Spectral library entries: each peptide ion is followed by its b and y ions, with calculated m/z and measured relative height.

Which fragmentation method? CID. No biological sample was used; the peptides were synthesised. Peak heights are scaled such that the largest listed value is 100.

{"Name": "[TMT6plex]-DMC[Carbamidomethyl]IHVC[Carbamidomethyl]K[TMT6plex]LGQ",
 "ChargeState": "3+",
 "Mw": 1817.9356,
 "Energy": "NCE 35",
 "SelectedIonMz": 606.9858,
 "mass": [345.197, 443.709, 467.273, 476.238, 493.243, 535.803, 573.259, 592.345, 636.268, 672.360, 674.440, 737.880, 749.352, 751.888, 808.430, 834.471, 836.940, 886.411, 933.539, 985.480, 1070.598],
 "ab": [15, 89, 10, 5, 26, 14, 22, 23, 34, 3, 23, 18, 90, 15, 3, 100, 14, 19, 48, 3, 5],
 "assignment": ["b1", "b5++", "y6++", "b2", "b6++", "y7++", "b7++", "y8++", "b3", "y9++", "y4", "y10++", "b4", "b8++", "b9++", "y5", "b10++", "b5", "y6", "b6", "y7"]}

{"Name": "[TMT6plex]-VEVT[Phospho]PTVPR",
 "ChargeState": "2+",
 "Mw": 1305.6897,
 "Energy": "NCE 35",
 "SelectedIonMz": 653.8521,
 "mass": [272.172, 329.239, 371.240, 458.281, 472.288, 489.736, 557.350, 569.341, 738.364, 750.355, 849.423, 1035.532, 1132.585],
 "ab": [24, 4, 4, 8, 4, 2, 4, 100, 3, 1, 2, 7, 2],
 "assignment": ["y2", "b1", "y3", "b2", "y4", "y8++", "b3", "y5", "b4", "y6", "y7", "b7", "b8"]}

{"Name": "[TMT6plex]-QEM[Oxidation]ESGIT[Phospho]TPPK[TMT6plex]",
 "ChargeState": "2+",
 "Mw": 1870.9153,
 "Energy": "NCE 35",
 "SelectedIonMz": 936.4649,
 "mass": [358.229, 376.276, 473.328, 483.267, 487.271, 570.381, 634.307, 671.429, 693.333, 763.349, 850.381, 852.443, 907.403, 1020.487, 1022.548, 1109.581, 1201.501, 1238.623, 1302.549, 1385.658, 1399.601, 1496.654, 1514.701],
 "ab": [4, 35, 16, 1, 9, 100, 2, 66, 1, 10, 7, 4, 5, 21, 4, 6, 1, 2, 4, 2, 2, 1, 1],
 "assignment": ["b1", "y1", "y2", "y6++", "b2", "y3", "b3", "y4", "y10++", "b4", "b5", "y5", "b6", "b7", "y7", "y8", "b8", "y9", "b9", "y10", "b10", "b11", "y11"]}

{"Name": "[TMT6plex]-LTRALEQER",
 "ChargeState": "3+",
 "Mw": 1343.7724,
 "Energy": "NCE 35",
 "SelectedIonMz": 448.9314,
 "mass": [175.119, 300.705, 304.162, 336.224, 337.677, 343.254, 392.766, 432.220, 444.302, 457.287, 501.770, 521.316, 561.263, 585.838, 674.347, 745.384],
 "ab": [20, 18, 3, 3, 2, 6, 9, 21, 2, 18, 6, 30, 21, 100, 9, 11],
 "assignment": ["y1", "b3++", "y2", "b4++", "y5++", "b1", "b5++", "y3", "b2", "b6++", "y8++", "b7++", "y4", "b8++", "y5", "y6"]}

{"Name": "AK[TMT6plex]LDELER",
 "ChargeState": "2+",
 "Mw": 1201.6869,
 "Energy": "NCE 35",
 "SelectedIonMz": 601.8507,
 "mass": [175.119, 273.648, 304.162, 329.210, 331.161, 387.703, 393.732, 417.246, 429.302, 450.274, 514.795, 542.386, 546.288, 566.332, 657.413, 774.399, 786.456, 899.540, 1028.583],
 "ab": [28, 2, 6, 3, 1, 2, 3, 48, 1, 3, 7, 6, 17, 6, 14, 2, 61, 28, 100],
 "assignment": ["y1", "y4++", "y2", "b4++", "y5++", "y6++", "b5++", "y3", "b2", "b6++", "b7++", "b3", "y4", "y7++", "b4", "y6", "b5", "b6", "b7"]}

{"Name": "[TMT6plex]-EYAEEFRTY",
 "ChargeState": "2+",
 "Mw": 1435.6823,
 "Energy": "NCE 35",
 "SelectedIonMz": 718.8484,
 "mass": [283.129, 359.213, 422.695, 439.230, 458.214, 522.276, 539.746, 577.788, 586.298, 593.313, 628.311, 722.356, 844.384, 851.398, 915.421, 998.467, 1078.484, 1154.568],
 "ab": [3, 19, 5, 3, 2, 14, 2, 37, 100, 21, 31, 15, 5, 97, 12, 12, 18, 1],
 "assignment": ["y2", "b1", "y6++", "y3", "y7++", "b2", "y8++", "b7++", "y4", "b3", "b8++", "b4", "y6", "b5", "y7", "b6", "y8", "b7"]}

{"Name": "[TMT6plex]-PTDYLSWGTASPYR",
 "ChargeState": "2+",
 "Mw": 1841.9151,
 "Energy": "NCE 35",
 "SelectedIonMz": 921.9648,
 "mass": [376.190, 428.271, 435.235, 522.267, 543.298, 593.304, 694.352, 706.361, 751.373, 758.857, 819.445, 906.477, 937.453, 1024.485, 1092.556, 1137.569, 1149.578, 1250.625, 1300.632, 1321.663, 1408.695, 1415.659, 1516.707, 1668.811],
 "ab": [8, 7, 5, 4, 84, 4, 4, 15, 18, 5, 22, 22, 8, 25, 5, 15, 4, 5, 100, 7, 12, 7, 4, 10],
 "assignment": ["y7++", "b2", "y3", "y4", "b3", "y5", "y6", "b4", "y7", "y13++", "b5", "b6", "y8", "y9", "b7", "y10", "b8", "b9", "y11", "b10", "b11", "y12", "y13", "b13"]}

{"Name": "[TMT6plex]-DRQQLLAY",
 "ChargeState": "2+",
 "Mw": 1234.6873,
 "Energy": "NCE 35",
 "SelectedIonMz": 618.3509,
 "mass": [182.081, 253.118, 345.197, 366.202, 379.211, 435.753, 446.256, 492.295, 501.298, 527.814, 607.345, 757.415, 870.500, 891.505, 983.584, 1054.621],
 "ab": [4, 4, 9, 1, 8, 29, 4, 84, 5, 100, 2, 3, 11, 12, 9, 5],
 "assignment": ["y1", "y2", "b1", "y3", "b4++", "b5++", "y7++", "b6++", "b2", "b7++", "y5", "b4", "b5", "y7", "b6", "b7"]}